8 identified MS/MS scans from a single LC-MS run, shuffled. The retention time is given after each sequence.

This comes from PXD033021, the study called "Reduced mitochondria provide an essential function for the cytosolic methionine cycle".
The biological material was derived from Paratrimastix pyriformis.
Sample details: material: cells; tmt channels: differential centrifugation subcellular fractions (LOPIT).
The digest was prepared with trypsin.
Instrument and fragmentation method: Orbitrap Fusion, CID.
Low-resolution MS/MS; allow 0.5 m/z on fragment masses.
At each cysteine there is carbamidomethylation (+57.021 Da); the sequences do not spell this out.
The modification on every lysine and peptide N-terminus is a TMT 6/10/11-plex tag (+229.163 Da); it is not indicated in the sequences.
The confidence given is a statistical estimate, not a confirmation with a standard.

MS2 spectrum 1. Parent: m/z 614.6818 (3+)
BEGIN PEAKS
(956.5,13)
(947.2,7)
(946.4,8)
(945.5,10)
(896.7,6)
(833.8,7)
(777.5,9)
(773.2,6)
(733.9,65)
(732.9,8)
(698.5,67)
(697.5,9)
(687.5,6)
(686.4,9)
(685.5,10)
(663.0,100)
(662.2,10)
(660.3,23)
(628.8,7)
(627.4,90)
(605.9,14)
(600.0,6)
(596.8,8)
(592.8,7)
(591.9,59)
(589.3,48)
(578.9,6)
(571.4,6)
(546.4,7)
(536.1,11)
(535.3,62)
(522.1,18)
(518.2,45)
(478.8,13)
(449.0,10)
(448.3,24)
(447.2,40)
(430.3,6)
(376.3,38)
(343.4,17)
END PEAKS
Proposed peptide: LEAQVADLLAAAANSR (confidence 99%)
Fragment annotation: 663.0 = b(11)^2, 627.4 = b(10)^2, 698.5 = b(12)^2, 733.9 = b(13)^2, 535.3 = b(8)^2, 591.9 = b(9)^2, 589.3 = y(6), 518.2 = y(5), 447.2 = y(4), 376.3 = y(3), 660.3 = y(7), 343.4 = b(1), 478.8 = b(7)^2, 956.5 = b(7), 571.4 = y(6)-H2O, 430.3 = y(4)-NH3
RT: 152.2 min

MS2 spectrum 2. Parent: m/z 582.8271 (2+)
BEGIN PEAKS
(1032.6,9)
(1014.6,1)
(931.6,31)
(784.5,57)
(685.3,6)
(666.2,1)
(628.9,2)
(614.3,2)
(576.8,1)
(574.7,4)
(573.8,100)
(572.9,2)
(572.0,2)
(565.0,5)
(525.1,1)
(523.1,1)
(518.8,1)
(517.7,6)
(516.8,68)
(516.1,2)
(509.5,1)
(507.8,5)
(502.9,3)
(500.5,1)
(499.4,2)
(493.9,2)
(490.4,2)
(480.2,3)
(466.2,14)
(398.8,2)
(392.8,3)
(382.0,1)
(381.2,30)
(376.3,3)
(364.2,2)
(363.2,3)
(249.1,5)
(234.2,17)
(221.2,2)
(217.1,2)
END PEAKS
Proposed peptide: GLVDAVFTN (confidence 99%)
Fragment annotation: 573.8 = p-H2O^2, 784.5 = b(6), 931.6 = b(7), 381.2 = y(3), 234.2 = y(2), 1032.6 = b(8), 685.3 = b(5), 363.2 = y(3)-H2O, 480.2 = y(4), 499.4 = b(3), 382.0 = y(3) 13C, 1014.6 = b(8)-H2O
RT: 131.2 min

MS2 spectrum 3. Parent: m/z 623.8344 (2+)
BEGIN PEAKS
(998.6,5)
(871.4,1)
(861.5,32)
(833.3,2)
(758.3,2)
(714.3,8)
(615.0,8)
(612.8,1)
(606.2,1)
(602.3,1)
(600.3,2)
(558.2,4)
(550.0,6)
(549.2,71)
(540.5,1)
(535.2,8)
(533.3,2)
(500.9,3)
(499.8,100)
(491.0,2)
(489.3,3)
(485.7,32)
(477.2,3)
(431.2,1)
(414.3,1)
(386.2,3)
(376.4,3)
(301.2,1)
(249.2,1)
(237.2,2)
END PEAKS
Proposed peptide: ALWNFHVM (confidence 99%)
Fragment annotation: 499.8 = b(6)^2, 549.2 = b(7)^2, 861.5 = b(5), 615.0 = p-H2O^2, 714.3 = b(4), 998.6 = b(6), 386.2 = y(3)
RT: 128.2 min

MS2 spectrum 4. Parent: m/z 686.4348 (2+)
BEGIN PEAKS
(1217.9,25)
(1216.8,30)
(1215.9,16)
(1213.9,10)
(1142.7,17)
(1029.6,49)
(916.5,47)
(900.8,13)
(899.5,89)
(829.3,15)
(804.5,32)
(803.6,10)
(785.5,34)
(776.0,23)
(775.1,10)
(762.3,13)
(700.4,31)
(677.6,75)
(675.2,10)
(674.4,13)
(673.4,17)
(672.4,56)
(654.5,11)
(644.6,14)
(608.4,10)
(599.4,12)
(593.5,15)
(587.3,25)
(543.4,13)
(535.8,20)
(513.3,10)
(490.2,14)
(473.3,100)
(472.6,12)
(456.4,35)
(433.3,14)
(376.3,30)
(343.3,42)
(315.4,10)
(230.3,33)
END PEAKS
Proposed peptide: LLSELNPK (confidence 99%)
Fragment annotation: 473.3 = y(2), 899.5 = b(6), 677.6 = p-H2O^2, 672.4 = b(4), 1029.6 = y(7), 916.5 = y(6), 343.3 = b(1), 456.4 = b(2), 785.5 = b(5), 700.4 = y(4), 376.3 = y(1), 587.3 = y(3), 673.4 = b(4) 13C, 829.3 = y(5), 543.4 = b(3), 654.5 = b(4)-H2O
RT: 106.3 min

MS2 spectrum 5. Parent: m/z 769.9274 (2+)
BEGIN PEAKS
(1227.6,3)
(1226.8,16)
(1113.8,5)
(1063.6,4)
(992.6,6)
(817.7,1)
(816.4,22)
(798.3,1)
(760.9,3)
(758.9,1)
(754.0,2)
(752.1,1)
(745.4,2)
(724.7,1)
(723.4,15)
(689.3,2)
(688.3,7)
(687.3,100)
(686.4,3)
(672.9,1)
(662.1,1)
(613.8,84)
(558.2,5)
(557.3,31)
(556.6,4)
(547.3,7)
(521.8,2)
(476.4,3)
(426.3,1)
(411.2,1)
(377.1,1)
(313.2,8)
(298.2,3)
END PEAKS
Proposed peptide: FVAPTAPEALFF (confidence 99%)
Fragment annotation: 816.4 = b(6), 1226.8 = b(10), 723.4 = y(6), 313.2 = y(2), 547.3 = b(3), 992.6 = y(9), 1113.8 = b(9), 1063.6 = y(10), 760.9 = p-H2O^2, 1227.6 = b(10) 13C, 476.4 = b(2), 745.4 = b(5), 426.3 = y(3)
RT: 179.7 min

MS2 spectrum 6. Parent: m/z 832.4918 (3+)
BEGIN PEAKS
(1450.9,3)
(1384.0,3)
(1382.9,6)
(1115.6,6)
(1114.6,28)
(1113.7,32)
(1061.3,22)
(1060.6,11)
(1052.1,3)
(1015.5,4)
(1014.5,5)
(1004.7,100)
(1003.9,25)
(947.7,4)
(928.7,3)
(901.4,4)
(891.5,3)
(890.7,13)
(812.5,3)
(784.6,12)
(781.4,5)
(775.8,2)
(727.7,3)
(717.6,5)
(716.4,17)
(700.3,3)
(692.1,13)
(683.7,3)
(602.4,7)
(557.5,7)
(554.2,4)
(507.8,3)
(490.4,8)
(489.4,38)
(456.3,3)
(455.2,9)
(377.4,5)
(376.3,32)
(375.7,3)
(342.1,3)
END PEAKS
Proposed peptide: PIMESGGLVPDELVINLLK (confidence 99%)
Fragment annotation: 489.4 = y(2), 376.3 = y(1), 1113.7 = b(9), 1114.6 = b(9) 13C, 1003.9 = b(17)^2, 716.4 = y(4), 692.1 = y(10)^2, 890.7 = b(15)^2, 784.6 = b(13)^2, 1060.6 = b(18)^2, 490.4 = y(2) 13C, 602.4 = y(3), 557.5 = b(9)^2, 1382.9 = y(10), 377.4 = y(1) 13C, 1014.5 = b(8), 717.6 = y(4) 13C, 1015.5 = b(8) 13C, 901.4 = b(7), 947.7 = b(16)^2, 1384.0 = y(10) 13C, 700.3 = b(4), 928.7 = y(6), 812.5 = y(5)-NH3
RT: 177.7 min

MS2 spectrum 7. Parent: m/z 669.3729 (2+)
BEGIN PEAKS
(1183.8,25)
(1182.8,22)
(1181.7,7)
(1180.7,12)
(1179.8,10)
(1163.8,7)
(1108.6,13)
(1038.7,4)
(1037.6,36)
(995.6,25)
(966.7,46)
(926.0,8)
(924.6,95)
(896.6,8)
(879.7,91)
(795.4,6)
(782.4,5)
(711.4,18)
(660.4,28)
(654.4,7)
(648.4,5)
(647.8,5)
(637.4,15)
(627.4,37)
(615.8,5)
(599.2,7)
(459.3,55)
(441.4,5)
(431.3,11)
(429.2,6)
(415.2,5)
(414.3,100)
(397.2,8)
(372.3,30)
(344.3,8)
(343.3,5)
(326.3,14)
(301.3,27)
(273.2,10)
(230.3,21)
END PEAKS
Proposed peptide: AASPAPAEAPAR (confidence 99%)
Fragment annotation: 414.3 = y(4), 924.6 = b(8), 879.7 = y(9), 459.3 = b(3), 966.7 = y(10), 627.4 = b(5), 1037.6 = y(11), 372.3 = b(2), 660.4 = p-H2O^2, 301.3 = b(1), 995.6 = b(9), 711.4 = y(7), 326.3 = y(3)-NH3, 431.3 = a(3), 273.2 = a(1), 397.2 = y(4)-NH3, 896.6 = a(8), 344.3 = a(2), 1163.8 = b(11), 795.4 = b(7), 343.3 = y(3), 415.2 = y(4) 13C, 782.4 = y(8), 441.4 = b(3)-H2O, 1038.7 = y(11) 13C
RT: 46.9 min

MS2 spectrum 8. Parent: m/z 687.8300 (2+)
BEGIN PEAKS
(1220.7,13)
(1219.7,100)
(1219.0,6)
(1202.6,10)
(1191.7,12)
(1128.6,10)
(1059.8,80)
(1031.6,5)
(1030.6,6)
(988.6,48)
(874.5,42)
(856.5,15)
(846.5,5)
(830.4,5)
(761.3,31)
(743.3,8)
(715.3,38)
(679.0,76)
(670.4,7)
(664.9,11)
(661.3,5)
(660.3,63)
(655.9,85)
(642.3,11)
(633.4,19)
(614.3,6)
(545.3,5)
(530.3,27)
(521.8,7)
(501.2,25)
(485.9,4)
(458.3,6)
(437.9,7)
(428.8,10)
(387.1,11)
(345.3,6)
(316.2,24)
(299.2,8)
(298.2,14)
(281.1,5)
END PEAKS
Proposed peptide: DLSDTINACH (confidence 99%)
Fragment annotation: 1219.7 = b(9), 1059.8 = b(8), 679.0 = p-H2O^2, 660.3 = b(4), 988.6 = b(7), 874.5 = b(6), 715.3 = y(6), 761.3 = b(5), 501.2 = y(4), 316.2 = y(2), 856.5 = b(6)-H2O, 298.2 = y(2)-H2O, 1220.7 = b(9) 13C, 387.1 = y(3), 642.3 = b(4)-H2O, 1202.6 = b(9)-NH3, 743.3 = b(5)-H2O, 614.3 = y(5), 458.3 = b(2), 345.3 = b(1), 1030.6 = y(9), 830.4 = y(7), 846.5 = a(6), 545.3 = b(3), 661.3 = b(4) 13C
RT: 76.4 min